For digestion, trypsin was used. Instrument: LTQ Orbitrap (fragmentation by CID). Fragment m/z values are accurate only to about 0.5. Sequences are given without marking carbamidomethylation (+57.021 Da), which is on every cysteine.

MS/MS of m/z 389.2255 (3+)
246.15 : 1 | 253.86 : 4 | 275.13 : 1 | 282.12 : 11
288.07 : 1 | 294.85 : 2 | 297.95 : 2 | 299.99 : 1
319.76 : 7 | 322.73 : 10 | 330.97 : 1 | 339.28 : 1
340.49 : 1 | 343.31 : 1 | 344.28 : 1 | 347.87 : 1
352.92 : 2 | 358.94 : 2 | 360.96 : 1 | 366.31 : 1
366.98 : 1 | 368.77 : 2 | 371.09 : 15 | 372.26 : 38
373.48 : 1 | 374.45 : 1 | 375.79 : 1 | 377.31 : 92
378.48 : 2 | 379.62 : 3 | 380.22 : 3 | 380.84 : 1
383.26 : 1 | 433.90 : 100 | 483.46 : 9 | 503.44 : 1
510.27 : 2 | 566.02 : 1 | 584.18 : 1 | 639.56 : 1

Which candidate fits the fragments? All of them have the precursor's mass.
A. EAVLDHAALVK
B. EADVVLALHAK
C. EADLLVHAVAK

The answer is A. Ion matches (b and y): 9 for A, 3 for B and 3 for C.

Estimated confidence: very high, 99%
Peak identities: 319.76 y6²⁺, 377.31 y7²⁺, 433.90 y8²⁺, 483.46 y9²⁺, 322.73 y9³⁺, 282.12 b3-H2O